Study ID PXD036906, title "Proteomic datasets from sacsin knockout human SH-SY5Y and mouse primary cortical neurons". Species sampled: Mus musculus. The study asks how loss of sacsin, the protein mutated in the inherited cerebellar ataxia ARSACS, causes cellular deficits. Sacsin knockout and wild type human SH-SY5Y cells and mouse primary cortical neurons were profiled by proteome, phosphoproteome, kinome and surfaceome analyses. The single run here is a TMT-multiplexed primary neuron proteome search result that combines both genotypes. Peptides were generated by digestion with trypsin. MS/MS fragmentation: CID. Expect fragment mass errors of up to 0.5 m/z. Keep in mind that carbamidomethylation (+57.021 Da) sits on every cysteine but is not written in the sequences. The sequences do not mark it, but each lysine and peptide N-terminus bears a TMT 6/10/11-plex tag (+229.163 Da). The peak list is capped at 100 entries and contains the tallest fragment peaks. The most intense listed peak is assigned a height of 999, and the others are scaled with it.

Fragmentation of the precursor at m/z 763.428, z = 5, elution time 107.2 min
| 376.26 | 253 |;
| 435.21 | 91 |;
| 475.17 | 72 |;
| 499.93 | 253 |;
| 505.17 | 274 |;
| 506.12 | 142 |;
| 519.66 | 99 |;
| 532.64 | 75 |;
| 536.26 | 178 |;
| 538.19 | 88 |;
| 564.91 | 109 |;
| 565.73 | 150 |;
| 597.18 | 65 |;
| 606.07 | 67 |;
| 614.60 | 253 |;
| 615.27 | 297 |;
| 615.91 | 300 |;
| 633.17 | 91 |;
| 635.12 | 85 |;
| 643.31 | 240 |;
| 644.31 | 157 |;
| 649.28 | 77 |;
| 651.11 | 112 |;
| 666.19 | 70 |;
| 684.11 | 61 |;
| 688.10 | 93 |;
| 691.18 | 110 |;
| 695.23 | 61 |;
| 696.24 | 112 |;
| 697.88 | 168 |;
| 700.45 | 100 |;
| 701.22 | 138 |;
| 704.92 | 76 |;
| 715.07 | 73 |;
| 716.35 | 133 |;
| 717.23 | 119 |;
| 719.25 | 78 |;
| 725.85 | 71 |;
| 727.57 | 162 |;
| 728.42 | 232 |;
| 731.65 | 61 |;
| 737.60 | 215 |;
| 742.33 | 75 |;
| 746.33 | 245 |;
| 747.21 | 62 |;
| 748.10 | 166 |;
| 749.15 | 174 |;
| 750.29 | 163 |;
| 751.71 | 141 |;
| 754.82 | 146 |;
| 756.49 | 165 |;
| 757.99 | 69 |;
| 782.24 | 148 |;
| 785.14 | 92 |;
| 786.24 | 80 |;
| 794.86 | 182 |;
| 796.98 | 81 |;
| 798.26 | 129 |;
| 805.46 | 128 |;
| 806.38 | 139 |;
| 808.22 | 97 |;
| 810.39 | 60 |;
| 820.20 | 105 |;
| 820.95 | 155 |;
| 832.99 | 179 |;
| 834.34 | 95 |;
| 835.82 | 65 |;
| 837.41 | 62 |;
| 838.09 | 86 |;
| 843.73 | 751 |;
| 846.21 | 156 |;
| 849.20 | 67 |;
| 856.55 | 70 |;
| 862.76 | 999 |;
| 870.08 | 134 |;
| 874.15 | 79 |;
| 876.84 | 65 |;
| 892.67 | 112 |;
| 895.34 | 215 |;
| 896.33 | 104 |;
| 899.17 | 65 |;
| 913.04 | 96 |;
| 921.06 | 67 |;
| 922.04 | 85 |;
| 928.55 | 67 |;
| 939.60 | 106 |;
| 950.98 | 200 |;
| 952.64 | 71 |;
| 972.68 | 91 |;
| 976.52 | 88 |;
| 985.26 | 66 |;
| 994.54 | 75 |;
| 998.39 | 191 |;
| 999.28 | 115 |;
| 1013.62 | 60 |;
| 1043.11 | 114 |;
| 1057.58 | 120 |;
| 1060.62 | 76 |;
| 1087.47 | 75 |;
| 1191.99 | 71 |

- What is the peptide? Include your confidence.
  TQAILLEMVGDLPDADIKPPENVLFVCK
Assignment confidence: 99%

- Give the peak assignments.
  376.26 y1+ | 536.26 y2+ | 635.12 y3+ | 643.31 b4+ | 756.49 b5+ | 782.24 y4+ | 843.73 y18+++ | 862.76 y19+++ | 895.34 y5+ | 896.33 y5+ 13C | 899.17 b15++ | 994.54 y6+

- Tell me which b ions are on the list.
  b4, b5 and b15.

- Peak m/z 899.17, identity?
  m/z 899.17, ion b15++, the first 15 residues (TQAILLEMVGDLPDA), charge 2+.

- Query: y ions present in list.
  y1, y2, y3, y4, y5, y6, y18 and y19.

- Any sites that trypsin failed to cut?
  Zero missed sites.